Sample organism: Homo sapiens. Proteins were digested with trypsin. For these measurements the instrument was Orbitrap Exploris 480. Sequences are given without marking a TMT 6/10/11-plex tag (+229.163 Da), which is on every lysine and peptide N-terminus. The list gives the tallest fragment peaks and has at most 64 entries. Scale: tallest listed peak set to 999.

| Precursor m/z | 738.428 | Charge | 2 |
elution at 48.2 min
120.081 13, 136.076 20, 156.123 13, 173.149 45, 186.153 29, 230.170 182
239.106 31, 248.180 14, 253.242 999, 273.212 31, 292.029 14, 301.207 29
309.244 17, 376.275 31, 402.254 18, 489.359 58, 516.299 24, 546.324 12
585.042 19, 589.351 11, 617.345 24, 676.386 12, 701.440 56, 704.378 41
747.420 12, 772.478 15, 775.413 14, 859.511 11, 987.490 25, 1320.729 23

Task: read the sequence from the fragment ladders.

The precursor at m/z 738.428, charge 2+, has a neutral mass of 1474.841 Da.

y ladder, starting at 19.018 for water plus a proton, read from the C-terminus:
y1 376.275: +357.257 = K(+229.16)
y2 489.359: +113.084 = L/I
y4 701.440: +212.081 = a gap that may be D + P (this step gives no order)
y5 772.478: +71.038 = A
y6 859.511: +87.033 = S
MH+ - last y ion: 616.34 = an unread stretch

Here is the b series, read from the N-terminus and starting from a proton (1.007):
b1 301.207: +300.200 = A with the terminal +229.16
b2 402.254: +101.047 = T
b3 516.299: +114.045 = N
b4 617.345: +101.046 = T
b5 704.378: +87.033 = S
b6 775.413: +71.035 = A
b8 987.490: +212.077 = a gap that may be D + P (this step gives no order)
Spacing between the final b ion and MH+ minus water: 470.35 = a gap that may be K(+229.16) + L/I (this step gives no order)

That gives ATNTSA[212.077 Da]LK; these steps do not settle the rest. Read L as L or I.

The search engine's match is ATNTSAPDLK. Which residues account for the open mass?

212.077 Da is PD, whose residues add up to 212.080.
Whole peptide: calculated 1474.840 Da, measured 1474.841.

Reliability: almost certain, 99%
Assignments: 230.170 [cleaved tag], 273.212 [a1], 301.207 [b1], 376.275 [y1], 402.254 [b2], 489.359 [y2], 516.299 [b3], 589.351 [a4], 617.345 [b4], 676.386 [a5], 701.440 [y4], 704.378 [b5], 747.420 [a6], 772.478 [y5], 775.413 [b6], 859.511 [y6], 987.490 [b8]